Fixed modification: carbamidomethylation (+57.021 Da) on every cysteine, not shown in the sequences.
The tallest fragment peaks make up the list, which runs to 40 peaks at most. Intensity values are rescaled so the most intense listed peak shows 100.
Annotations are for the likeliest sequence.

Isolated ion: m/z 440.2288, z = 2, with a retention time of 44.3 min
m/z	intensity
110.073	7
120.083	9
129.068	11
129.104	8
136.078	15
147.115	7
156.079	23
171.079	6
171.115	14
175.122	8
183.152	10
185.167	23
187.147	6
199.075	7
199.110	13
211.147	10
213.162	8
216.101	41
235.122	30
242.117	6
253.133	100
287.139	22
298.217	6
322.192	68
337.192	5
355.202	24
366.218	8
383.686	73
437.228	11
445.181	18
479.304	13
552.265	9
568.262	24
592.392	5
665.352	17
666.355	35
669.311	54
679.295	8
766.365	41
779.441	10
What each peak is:
175.122,y1 +R
322.192,y2 +F
568.262,y4 +MD
669.311,y5 +T
766.365,y6 +P
383.686,y6^2+
211.147,b2 +IP
183.152,a2
445.181,int PTMD
120.083,Imm-F
Best hit: IPTMDFR
Reliability: 99%
Alternatives: -
PTMs: none; Formula: C39H62N10O11S; Precursor error: +12.5 ppm; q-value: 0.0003; Protein's organism: Carnobacterium maltaromaticum; Observed mass: 878.443 Da; Stretches of unproven order: M4-D5

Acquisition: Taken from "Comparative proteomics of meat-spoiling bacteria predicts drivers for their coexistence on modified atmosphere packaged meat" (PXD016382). Conditions of this sample: material: bacterial cells; medium: meat simulation medium; time: exponential growth phase. Protein cleavage by trypsin. Instrument: Q Exactive HF-X (fragmentation by HCD).